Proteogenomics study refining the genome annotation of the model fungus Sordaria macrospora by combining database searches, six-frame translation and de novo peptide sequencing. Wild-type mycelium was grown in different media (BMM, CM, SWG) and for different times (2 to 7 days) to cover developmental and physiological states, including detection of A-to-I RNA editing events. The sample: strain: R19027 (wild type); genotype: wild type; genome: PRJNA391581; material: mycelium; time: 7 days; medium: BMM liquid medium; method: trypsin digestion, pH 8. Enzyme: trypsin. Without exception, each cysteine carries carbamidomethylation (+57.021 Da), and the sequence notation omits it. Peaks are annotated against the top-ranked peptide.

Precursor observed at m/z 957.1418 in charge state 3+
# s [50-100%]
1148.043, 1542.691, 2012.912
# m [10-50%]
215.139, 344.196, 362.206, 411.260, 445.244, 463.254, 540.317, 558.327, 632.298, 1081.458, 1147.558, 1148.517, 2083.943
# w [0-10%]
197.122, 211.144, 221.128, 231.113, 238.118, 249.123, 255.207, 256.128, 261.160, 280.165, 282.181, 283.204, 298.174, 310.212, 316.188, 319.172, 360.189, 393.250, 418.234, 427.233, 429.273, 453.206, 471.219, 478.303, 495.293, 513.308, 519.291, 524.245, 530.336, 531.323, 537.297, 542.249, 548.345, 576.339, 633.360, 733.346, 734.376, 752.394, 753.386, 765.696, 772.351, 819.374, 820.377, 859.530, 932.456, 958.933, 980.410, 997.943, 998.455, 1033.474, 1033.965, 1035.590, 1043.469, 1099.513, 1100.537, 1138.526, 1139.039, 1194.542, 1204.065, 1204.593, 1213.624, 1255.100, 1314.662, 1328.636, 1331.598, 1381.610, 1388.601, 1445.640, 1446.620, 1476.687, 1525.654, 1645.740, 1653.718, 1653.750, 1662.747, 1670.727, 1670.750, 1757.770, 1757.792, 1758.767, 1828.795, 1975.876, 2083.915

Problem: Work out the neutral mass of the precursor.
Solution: Mass (neutral) 2868.404 Da, computed as (m/z − 1.00728) × 3.

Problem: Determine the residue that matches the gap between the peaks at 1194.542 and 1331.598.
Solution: Here the gap is 137.056, a match for histidine (H) with its residue mass of 137.059.

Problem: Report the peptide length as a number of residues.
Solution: 28 residues in total.

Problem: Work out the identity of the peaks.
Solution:
y20: 2012.91
y15: 1542.69
y21: 2083.94
b4-H2O: 445.24
b2: 215.14
y6: 632.30
b5-H2O: 558.33
y10: 1081.46
b4: 463.25
b3: 362.21
b3-H2O: 344.20
internal PIA: 282.18
internal LP: 211.14
b5: 576.34
y11: 1194.54
internal FT-H2O: 231.11
internal PSASQ: 471.22
y23-NH3^2+: 1139.04
y8: 820.38
y9: 980.41
internal FT: 249.12
y3: 319.17
a5: 548.35
y17: 1757.79
y12: 1331.60
y7: 733.35
y14: 1445.64
y16-NH3: 1653.72
y15-NH3: 1525.65
y20-H2O^2+: 997.94
internal APS-H2O: 238.12
y21-NH3^2+: 1033.97
internal APS: 256.13
internal FT-CO: 221.13
internal LF: 261.16
y21-H2O^2+: 1033.47
y16: 1670.75

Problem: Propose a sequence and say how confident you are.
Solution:
  TLFTLPIAPSASQPGGHLTCSTPSEGSR (prob. 99%)

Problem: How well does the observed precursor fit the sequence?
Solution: The theoretical m/z is 957.1431, which gives an error of -1.4 ppm.

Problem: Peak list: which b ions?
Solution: b2, b3, b4 and b5.

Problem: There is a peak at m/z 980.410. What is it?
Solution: Identity of m/z 980.410: y9 - the last 9 residues (CSTPSEGSR), charge 1+.